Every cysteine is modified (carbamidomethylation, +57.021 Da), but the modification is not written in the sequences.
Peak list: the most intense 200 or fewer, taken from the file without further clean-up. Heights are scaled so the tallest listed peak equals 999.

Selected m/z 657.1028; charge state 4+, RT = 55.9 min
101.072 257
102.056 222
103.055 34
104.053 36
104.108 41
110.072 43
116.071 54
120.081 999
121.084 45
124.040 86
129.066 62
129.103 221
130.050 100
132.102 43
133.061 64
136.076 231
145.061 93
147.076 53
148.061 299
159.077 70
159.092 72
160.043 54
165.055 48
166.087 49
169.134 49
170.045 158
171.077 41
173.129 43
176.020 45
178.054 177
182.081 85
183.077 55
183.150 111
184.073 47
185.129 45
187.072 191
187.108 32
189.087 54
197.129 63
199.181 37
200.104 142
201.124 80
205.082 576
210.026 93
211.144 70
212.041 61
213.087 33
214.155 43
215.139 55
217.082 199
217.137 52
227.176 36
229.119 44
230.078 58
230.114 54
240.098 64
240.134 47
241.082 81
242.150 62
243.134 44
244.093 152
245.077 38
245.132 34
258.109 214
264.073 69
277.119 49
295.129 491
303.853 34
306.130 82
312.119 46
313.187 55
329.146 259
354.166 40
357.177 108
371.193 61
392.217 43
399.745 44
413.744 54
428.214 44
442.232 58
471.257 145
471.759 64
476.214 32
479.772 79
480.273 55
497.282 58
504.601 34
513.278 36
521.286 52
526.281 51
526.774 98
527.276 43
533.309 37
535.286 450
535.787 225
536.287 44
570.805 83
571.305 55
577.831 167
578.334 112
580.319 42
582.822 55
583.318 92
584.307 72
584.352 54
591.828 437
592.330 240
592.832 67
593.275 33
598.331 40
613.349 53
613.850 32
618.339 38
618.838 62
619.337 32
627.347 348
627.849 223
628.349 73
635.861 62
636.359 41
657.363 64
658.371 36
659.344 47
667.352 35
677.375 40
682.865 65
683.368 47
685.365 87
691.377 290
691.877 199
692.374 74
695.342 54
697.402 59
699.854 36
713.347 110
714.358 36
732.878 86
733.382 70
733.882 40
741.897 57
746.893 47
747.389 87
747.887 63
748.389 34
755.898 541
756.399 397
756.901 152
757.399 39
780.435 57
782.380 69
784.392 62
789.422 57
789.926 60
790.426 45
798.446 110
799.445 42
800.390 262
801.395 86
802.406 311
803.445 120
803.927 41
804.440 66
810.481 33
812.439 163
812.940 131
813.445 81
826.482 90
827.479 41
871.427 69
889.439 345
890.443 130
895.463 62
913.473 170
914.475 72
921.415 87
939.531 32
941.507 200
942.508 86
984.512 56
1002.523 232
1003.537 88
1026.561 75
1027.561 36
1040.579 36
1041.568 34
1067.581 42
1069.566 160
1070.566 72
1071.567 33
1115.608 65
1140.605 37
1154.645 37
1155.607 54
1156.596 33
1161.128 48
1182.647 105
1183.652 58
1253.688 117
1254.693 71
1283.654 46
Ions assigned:
- Imm-Q, 101.072
- Imm-E, 102.056
- internal LS-CO, 173.129
- internal LA, 185.129
- y2-H2O, 187.072
- internal TD-CO, 189.087
- internal LL-CO, 199.181
- internal AQ, 200.104
- internal LS, 201.124
- y2, 205.082
- internal QL-CO, 214.155
- internal EI-CO, 215.139
- internal TD, 217.082
- internal LL, 227.176
- internal LD, 229.119
- internal QE-CO, 230.114
- internal QE-H2O, 240.098
- internal QL, 242.150
- internal EI, 243.134
- internal DQ, 244.093
- internal DE, 245.077
- internal QE, 258.109
- y3, 306.130
- internal QLA, 313.187
- internal AQE, 329.146
- internal IDQ, 357.177
- internal QEL, 371.193
- b7²⁺, 413.744
- internal DQLA, 428.214
- internal LAQE, 442.232
- b8²⁺, 471.257
- b8²⁺ 13C, 471.759
- internal PRTAA, 497.282
- b9-H2O²⁺, 526.281
- b9-NH3²⁺, 526.774
- b9-NH3²⁺ 13C, 527.276
- b9²⁺, 535.286
- b9²⁺ 13C, 535.787
- b9²⁺ 13C2, 536.287
- b10-H2O²⁺, 582.822
- b10-NH3²⁺, 583.318
- b5, 584.352
- b10²⁺, 591.828
- b10²⁺ 13C, 592.330
- b10²⁺ 13C2, 592.832
- internal PRTAAT, 598.331
- b11-H2O²⁺, 618.339
- b11-NH3²⁺, 618.838
- b11-NH3²⁺ 13C, 619.337
- b11²⁺, 627.347
- b11²⁺ 13C, 627.849
- b11²⁺ 13C2, 628.349
- b12-NH3²⁺, 682.865
- b12-NH3²⁺ 13C, 683.368
- b12²⁺, 691.377
- b12²⁺ 13C, 691.877
- b12²⁺ 13C2, 692.374
- b13-H2O²⁺, 746.893
- b13-NH3²⁺, 747.389
- b13-NH3²⁺ 13C, 747.887
- b13-NH3²⁺ 13C2, 748.389
- b13²⁺, 755.898
- b13²⁺ 13C, 756.399
- b13²⁺ 13C2, 756.901
- b13²⁺ 13C3, 757.399
- y8-H2O, 784.392
- y8, 802.406
- b14-NH3²⁺, 803.927
- b14²⁺, 812.439
- b14²⁺ 13C, 812.940
- b14²⁺ 13C2, 813.445
- b7, 826.482
- b7 13C, 827.479
- y9-H2O, 871.427
- y9, 889.439
- y9 13C, 890.443
- b8, 941.507
- b8 13C, 942.508
- y10-H2O, 984.512
- y10, 1002.523
- a9, 1041.568
- b9, 1069.566
- b9 13C, 1070.566
- b9 13C2, 1071.567
- y11, 1115.608
- b10, 1182.647
- b10 13C, 1183.652
- b11, 1253.688
- b11 13C, 1254.693
Top hit: KARLDEIDQLAQELLSPRTAATDA
Chance of being right: 0.99
Share of listed intensity explained: 55% | Bonds covered: 13 of 23 | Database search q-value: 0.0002 | Order not fixed by the main ion series: K1-D5, E6-I7, P17-A21, D23-A24

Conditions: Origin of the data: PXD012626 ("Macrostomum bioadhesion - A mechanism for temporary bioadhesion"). The specimen is from Macrostomum lignano. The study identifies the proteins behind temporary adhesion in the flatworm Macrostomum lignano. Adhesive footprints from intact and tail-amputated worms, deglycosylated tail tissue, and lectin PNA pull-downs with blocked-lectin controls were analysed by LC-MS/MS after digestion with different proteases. Sample details: strain: DV1; material: tail tissue; extract: deglycosylated. Protease: Lys-N. Instrument used: Q Exactive. Fragmentation used: HCD.